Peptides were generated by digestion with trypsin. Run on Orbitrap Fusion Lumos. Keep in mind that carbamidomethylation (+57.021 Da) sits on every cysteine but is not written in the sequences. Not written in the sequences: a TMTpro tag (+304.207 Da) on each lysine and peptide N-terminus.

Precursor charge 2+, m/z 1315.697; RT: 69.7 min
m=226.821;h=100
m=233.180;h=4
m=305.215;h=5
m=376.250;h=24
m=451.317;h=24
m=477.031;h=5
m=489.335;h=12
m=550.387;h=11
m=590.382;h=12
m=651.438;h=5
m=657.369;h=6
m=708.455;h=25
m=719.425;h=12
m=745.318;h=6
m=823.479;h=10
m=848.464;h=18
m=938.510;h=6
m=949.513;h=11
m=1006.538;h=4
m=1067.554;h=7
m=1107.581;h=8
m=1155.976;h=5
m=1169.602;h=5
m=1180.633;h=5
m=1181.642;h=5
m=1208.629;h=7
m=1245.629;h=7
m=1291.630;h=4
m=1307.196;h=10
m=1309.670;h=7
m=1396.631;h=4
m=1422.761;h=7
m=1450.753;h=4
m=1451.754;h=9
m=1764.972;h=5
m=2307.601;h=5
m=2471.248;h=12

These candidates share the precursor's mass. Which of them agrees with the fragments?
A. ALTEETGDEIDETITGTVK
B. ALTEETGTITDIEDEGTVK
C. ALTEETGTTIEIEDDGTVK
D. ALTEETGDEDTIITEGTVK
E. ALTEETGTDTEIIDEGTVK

(C)
How many b and y ions match? 11 for A, 13 for B, 20 for C, 11 for D and 12 for E.

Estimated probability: 99%
Assignments:
- cleaved tag, 305.215
- b1, 376.250
- y1, 451.317
- b2, 489.335
- y2, 550.387
- b3, 590.382
- y3, 651.438
- y4, 708.455
- b4, 719.425
- y5, 823.479
- b5, 848.464
- y6, 938.510
- b6, 949.513
- b7, 1006.538
- y7, 1067.554
- b8, 1107.581
- y8, 1180.633
- y8 iso1, 1181.642
- b9, 1208.629
- precursor-NH3++, 1307.196
- y9, 1309.670
- y10, 1422.761
- b11, 1450.753